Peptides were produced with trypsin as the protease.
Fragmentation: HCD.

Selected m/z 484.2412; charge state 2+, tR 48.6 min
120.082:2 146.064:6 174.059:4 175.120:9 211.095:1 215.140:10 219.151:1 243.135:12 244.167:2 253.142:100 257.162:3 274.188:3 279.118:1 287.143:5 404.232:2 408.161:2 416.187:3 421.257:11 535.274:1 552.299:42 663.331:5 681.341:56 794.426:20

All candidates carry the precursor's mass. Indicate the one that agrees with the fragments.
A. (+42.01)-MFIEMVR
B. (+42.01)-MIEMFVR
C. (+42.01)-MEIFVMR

Answer: B

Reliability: 0.99
Fragment annotation: Imm-F 120.082, a1 146.064, b1 174.059, y1 175.120, internal IE-CO 215.140, internal IE 243.135, y2-NH3 257.162, y2 274.188, internal MF 279.118, b2 287.143, y3-NH3 404.232, internal EMF 408.161, b3 416.187, y3 421.257, y4-NH3 535.274, y4 552.299, y5-H2O 663.331, y5 681.341, y6 794.426